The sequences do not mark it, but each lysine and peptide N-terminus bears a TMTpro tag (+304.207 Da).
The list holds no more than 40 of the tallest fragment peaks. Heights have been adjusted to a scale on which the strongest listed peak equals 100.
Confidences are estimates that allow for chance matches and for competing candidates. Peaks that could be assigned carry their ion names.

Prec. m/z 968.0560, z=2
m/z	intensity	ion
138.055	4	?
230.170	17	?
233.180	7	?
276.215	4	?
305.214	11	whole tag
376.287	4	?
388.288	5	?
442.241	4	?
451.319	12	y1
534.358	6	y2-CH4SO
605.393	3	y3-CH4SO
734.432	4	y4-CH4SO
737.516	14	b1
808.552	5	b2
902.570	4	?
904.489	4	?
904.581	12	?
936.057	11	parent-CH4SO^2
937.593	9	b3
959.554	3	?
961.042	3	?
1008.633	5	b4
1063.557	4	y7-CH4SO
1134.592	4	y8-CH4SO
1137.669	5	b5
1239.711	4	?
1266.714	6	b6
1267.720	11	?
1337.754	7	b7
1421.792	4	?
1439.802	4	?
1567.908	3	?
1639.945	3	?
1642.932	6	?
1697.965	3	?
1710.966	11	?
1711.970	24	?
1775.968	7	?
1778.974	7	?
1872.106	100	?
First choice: KAEAEEAM(ox)K 99%
Modifications: oxidation on M8
Formula: C65[13C]21H146N14[15N]6O26S
Error: +0.5 ppm
Backbone bonds with an ion: 8 of 8
Taxon: Mus musculus
Stretches of unproven order: none

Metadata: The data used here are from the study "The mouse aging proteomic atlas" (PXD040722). Sample origin: Mus musculus. Experimental condition: strain: C57BL/6J; genotype: wild type; mixed in run: ages 6, 15, 24 and 30 months. The digest was prepared with trypsin. MS instrument: Orbitrap Fusion Lumos.